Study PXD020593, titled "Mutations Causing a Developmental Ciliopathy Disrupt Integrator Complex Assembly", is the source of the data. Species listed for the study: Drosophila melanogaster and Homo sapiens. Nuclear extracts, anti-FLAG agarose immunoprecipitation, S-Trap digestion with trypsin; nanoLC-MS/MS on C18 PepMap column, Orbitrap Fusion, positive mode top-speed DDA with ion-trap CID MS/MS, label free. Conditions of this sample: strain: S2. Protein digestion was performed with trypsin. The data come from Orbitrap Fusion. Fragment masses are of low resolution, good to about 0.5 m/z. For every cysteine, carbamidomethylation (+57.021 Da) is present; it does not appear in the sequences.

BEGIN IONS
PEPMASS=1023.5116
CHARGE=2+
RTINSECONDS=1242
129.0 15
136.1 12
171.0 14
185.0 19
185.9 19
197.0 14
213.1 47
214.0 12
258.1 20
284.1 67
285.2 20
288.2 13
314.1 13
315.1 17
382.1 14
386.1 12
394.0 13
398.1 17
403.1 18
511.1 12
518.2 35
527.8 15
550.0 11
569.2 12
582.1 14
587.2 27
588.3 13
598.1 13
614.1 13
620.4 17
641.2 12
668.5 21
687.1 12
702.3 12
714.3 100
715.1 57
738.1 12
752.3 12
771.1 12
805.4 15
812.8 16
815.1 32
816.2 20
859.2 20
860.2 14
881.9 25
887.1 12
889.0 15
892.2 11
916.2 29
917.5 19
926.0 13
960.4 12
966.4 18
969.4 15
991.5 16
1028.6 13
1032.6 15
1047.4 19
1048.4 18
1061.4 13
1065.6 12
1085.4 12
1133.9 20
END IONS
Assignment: LVAVNADTSQMTTPVDQQK (0.99)
Error: -0.6 ppm
Fragment annotation: 714.3: y6, 284.1: b3, 715.1: y6 iso1, 213.1: b2, 518.2: y4, 815.1: y7, 916.2: y8, 881.9: y16²⁺, 816.2: y7 iso1, 258.1: y2-NH3, 917.5: y17²⁺, 185.0: a2, 1047.4: y9, 403.1: y3, 129.0: y1-H2O, 386.1: y3-NH3